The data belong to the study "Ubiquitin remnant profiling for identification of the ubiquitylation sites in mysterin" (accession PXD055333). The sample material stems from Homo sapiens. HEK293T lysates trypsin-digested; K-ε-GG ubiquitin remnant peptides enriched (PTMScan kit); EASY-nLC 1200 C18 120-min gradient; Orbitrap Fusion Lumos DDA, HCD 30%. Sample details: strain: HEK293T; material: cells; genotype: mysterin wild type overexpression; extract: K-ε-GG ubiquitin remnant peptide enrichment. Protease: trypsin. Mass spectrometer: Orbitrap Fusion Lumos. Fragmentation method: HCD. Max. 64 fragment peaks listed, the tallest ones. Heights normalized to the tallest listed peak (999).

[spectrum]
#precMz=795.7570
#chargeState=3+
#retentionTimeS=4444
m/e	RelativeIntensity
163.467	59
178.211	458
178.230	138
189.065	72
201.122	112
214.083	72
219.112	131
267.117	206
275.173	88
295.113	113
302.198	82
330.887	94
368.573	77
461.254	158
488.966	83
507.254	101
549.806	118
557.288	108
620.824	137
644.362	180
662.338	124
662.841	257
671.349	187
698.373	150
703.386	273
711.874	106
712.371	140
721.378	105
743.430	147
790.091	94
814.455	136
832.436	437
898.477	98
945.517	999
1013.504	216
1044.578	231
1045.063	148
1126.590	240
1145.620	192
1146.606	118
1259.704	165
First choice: LEK(gg)HYLDINTVLEK(gg)WQK, 90%
Mods: a diglycine remnant of ubiquitin on K3 and a diglycine remnant of ubiquitin on K14
Matched intensity: 60%
Cleavages seen: 10 of 16
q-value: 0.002
Observed mass: 2384.249 Da
Residues the ladder does not order: L1-L6, Q16-K17
Ion assignments: {"201.12": "TV internal", "275.17": "y2", "461.25": "y3", "507.25": "b7²⁺", "557.29": "K(gg)WQ internal", "620.82": "b9²⁺", "662.34": "b10-H2O²⁺", "662.84": "b10-NH3²⁺", "671.35": "b10²⁺", "703.39": "y4", "711.87": "b11-H2O²⁺", "712.37": "b11-NH3²⁺", "790.09": "precursor-NH3³⁺", "832.44": "y5", "898.48": "b6", "945.52": "y6", "1013.50": "b7", "1044.58": "y7", "1126.59": "b8", "1145.62": "y8"}